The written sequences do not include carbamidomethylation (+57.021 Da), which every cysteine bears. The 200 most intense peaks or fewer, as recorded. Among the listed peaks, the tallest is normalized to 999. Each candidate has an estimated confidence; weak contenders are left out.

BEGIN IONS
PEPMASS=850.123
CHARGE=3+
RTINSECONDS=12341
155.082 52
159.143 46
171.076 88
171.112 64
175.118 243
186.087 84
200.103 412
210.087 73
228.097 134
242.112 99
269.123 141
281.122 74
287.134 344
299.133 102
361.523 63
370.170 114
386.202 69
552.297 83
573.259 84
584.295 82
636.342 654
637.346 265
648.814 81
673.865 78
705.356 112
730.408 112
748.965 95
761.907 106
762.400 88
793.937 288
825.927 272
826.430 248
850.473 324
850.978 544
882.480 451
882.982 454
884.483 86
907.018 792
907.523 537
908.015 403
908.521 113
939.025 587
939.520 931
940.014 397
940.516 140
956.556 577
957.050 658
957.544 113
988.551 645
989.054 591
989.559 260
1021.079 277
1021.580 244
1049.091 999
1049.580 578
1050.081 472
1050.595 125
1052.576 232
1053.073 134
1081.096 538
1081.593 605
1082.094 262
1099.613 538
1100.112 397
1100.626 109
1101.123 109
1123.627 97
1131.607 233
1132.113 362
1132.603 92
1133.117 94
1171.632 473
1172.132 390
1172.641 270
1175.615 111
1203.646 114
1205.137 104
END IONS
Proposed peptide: AAGSTGQVLLQLLEM(ox)RLDNTVFR
Probability: 99%
Runners-up: none close
PTMs: oxidation on M15
Chemical formula: C110H186N32O35S
Matched intensity: 74%
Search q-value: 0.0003
Order not shown by the fragments: M15-D18, N19-F22
What each peak is: 175.118 y_1; 636.342 y_5; 584.295 y_9 2+; 648.814 y_10 2+; 705.356 y_11 2+; 761.907 y_12 2+; 825.927 y_13 2+; 882.480 y_14 2+; 939.025 y_15 2+; 988.551 y_16 2+; 1052.576 y_17 2+; 1081.096 y_18 2+; 1131.607 y_19 2+; 1203.646 y_21 2+; 200.103 b_3; 287.134 b_4; 573.259 b_7; 552.297 y_9-CH4SO 2+; 793.937 y_13-CH4SO 2+; 850.473 y_14-CH4SO 2+; 907.018 y_15-CH4SO 2+; 1049.091 y_18-CH4SO 2+; 1099.613 y_19-CH4SO 2+; 1171.632 y_21-CH4SO 2+; 269.123 b_4-H2O; 370.170 b_5-H2O; 186.087 int GQ; 386.202 int TGQV; 637.346 y_5 isotope; 826.430 y_13 2+ isotope; 850.978 y_14-CH4SO 2+ isotope; 882.982 y_14 2+ isotope; 907.523 y_15-CH4SO 2+ isotope; 939.520 y_15 2+ isotope; 940.014 y_15 2+ 2nd isotope; 940.516 y_15 2+ 3rd isotope; 989.054 y_16 2+ isotope; 989.559 y_16 2+ 2nd isotope; 1053.073 y_17 2+ isotope; 1081.593 y_18 2+ isotope; 1082.094 y_18 2+ 2nd isotope; 1100.112 y_19-CH4SO 2+ isotope; 1132.113 y_19 2+ isotope; 1172.132 y_21-CH4SO 2+ isotope; 1172.641 y_21-CH4SO 2+ 2nd isotope

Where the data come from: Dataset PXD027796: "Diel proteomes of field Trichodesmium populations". Recorded for this sample: organism: Trichodesmium; material: colonies of mixed morphology; setting: open ocean surface, subtropical Atlantic; extract: SDS protein extract, tryptic digest. The digestion used trypsin. Recorded on Q Exactive HF.